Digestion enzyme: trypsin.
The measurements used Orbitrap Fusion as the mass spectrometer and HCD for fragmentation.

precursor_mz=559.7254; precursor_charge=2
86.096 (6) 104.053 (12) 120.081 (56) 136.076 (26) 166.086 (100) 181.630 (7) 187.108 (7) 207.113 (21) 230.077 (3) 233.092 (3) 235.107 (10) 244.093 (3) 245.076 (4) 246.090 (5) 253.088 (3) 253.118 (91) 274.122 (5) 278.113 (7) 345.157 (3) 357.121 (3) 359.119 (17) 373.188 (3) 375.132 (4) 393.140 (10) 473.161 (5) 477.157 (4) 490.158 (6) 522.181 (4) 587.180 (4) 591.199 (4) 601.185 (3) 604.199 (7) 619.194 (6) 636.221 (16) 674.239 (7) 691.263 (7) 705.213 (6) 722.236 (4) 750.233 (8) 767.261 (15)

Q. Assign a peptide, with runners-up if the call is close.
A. YNDENMVSF 0.99

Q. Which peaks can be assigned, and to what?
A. 166.086 is y1 | 253.118 is y2 | 120.081 is imm(F) | 136.076 is imm(Y) | 359.119 is NDE internal | 636.221 is b5 | 767.261 is b6 | 104.053 is imm(M) | 393.140 is b3 | 235.107 is y2-H2O | 750.233 is b6-NH3 | 278.113 is b2 | 187.108 is VS internal | 490.158 is DENM internal | 619.194 is b5-NH3 | 473.161 is NDEN internal | 246.090 is NM internal | 522.181 is b4 | 245.076 is DE internal | 375.132 is b3-H2O | 345.157 is NMV internal | 244.093 is EN internal | 230.077 is ND internal

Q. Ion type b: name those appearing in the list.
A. b2, b3, b4, b5 and b6.

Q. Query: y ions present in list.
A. y1 and y2.

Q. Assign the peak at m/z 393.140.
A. The signal at m/z 393.140 corresponds to b3, namely the first 3 residues (YND), charge 1+.